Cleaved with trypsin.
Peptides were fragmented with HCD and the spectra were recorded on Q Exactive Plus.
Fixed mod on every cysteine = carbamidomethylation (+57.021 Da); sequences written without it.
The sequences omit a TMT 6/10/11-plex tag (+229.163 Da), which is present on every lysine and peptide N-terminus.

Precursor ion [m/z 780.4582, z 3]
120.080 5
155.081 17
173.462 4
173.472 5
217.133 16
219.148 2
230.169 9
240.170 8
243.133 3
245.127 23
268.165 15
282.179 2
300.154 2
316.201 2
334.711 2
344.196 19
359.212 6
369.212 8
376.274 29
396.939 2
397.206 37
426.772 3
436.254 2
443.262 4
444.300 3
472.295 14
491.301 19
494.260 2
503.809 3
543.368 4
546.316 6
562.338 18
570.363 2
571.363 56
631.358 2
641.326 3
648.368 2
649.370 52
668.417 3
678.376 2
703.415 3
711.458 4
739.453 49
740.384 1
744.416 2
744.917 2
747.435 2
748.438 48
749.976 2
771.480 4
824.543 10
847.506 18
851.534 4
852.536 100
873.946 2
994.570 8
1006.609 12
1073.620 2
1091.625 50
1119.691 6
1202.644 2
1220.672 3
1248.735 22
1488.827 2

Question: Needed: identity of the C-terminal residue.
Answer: K, lysine.

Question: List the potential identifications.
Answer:
1. EIVPALPGLEPFVVSADK (very high, 99%)

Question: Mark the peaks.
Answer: 120.080 is Imm-F, 155.081 is PG internal, 217.133 is PF-CO internal, 230.169 is intact tag, 243.133 is LE internal, 245.127 is PF internal, 268.165 is VPA internal, 282.179 is PAL internal, 300.154 is GLE internal, 344.196 is PFV internal, 359.212 is b1+, 376.274 is y1+, 397.206 is PGLE internal, 436.254 is PALPG internal, 443.262 is PFVV internal, 444.300 is a2+, 472.295 is b2+, 491.301 is y2+, 494.260 is PGLEP internal, 543.368 is a3+, 546.316 is y8++, 562.338 is y3+, 571.363 is b3+, 631.358 is y4-H2O+, 641.326 is PGLEPF internal, 649.370 is y4+, 668.417 is b4+, 711.458 is a5+, 739.453 is b5+, 744.416 is y12++, 744.917 is y12++ 13C, 748.438 is y5+, 824.543 is a6+, 847.506 is y6+, 852.536 is b6+, 994.570 is y7+, 1006.609 is b8+, 1073.620 is y8-H2O+, 1091.625 is y8+, 1119.691 is b9+, 1220.672 is y9+, 1248.735 is b10+